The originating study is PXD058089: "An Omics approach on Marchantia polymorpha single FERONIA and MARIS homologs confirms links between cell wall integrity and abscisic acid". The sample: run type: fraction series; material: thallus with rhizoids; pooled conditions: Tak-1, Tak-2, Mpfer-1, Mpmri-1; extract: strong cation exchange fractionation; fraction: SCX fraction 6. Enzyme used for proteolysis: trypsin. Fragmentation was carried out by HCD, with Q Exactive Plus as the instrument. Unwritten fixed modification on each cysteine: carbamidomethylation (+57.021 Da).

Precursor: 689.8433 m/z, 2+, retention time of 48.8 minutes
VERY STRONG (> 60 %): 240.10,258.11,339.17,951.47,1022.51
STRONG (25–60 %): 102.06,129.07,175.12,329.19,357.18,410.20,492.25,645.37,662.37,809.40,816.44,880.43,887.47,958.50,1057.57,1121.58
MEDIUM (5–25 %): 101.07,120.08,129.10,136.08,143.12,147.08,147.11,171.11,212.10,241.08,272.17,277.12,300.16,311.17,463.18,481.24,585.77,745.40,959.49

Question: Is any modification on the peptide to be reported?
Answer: Yes, this peptide carries oxidation on M7.

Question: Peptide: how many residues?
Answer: The peptide is 13 residues long.

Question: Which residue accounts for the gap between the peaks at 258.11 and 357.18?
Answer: Here the gap is 99.07, a match for valine (V) with its residue mass of 99.07.

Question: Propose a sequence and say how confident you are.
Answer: EQVAAAM(ox)GIYGPR (near certain, 99%)

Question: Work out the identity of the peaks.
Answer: 175.12 (y1 +R) | 272.17 (y2 +P) | 329.19 (y3 +G) | 492.25 (y4 +Y) | 662.37 (y6 +GI) | 809.40 (y7 +M(ox)) | 880.43 (y8 +A) | 951.47 (y9 +A) | 1022.51 (y10 +A) | 1121.58 (y11 +V) | 258.11 (b2 +EQ) | 357.18 (b3 +V) | 745.40 (y7-CH4SO) | 816.44 (y8-CH4SO) | 887.47 (y9-CH4SO) | 958.50 (y10-CH4SO) | 1057.57 (y11-CH4SO) | 240.10 (b2-H2O) | 241.08 (b2-NH3) | 339.17 (b3-H2O) | 410.20 (b4-H2O) | 481.24 (b5-H2O) | 102.06 (a1) | 143.12 (internal VA-CO) | 171.11 (internal VA) | 101.07 (immonium Q) | 136.08 (immonium Y)

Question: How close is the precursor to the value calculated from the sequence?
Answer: The calculated m/z comes out at 689.8428, for an error of +0.7 ppm.

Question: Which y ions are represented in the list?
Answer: y1, y2, y3, y4, y6, y7, y8, y9, y10 and y11.